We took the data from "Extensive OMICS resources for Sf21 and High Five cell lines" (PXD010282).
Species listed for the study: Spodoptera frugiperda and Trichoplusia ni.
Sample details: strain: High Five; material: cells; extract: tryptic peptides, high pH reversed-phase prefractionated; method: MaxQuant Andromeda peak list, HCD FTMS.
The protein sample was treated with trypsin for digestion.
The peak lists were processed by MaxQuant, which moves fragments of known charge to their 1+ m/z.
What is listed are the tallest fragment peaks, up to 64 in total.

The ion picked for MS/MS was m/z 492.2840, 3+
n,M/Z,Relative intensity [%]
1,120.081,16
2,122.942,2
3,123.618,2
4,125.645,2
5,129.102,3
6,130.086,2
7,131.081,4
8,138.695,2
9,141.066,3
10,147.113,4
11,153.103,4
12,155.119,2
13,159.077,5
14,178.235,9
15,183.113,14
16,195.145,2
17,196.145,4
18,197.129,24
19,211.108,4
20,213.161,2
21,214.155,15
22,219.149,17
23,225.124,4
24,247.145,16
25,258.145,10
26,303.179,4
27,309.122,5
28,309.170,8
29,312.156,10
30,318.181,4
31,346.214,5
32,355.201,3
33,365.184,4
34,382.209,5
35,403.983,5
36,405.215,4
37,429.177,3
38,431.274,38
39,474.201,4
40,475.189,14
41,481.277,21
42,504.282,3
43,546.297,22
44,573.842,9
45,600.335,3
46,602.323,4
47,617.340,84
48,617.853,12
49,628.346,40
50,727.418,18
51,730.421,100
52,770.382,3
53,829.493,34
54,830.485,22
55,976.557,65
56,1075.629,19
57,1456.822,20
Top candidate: QLSAVFVLADQRK
Certainty: 99%
Other contenders: none
Elemental formula: C66H111N19O19 | Intensity explained: 77% | Bond coverage: 9 of 12 | Measured neutral mass: 1473.830 Da
Peak annotations:
imm F	120.081
y(1)-H2O	129.102
y(1)-NH3	130.086
int(SA-CO)	131.081
int(SA-H2O)	141.066
y(1)	147.113
int(SA)	159.077
int(VL)	213.161
a(2)	214.155
int(VF-CO)	219.149
b(2)-NH3	225.124
int(VF)	247.145
int(SAV)	258.145
y(5)++	309.170
b(3)-NH3	312.156
int(AVF)	318.181
int(VFV)	346.214
b(4)-H2O	382.209
int(SAVF)	405.215
y(3)	431.274
b(5)-H2O	481.277
y(4)	546.297
y(10)++	573.842
y(5)	617.340
b(6)-H2O	628.346
b(7)-H2O	727.418
y(6)	730.421
y(7)	829.493
y(8)	976.557
y(9)	1075.629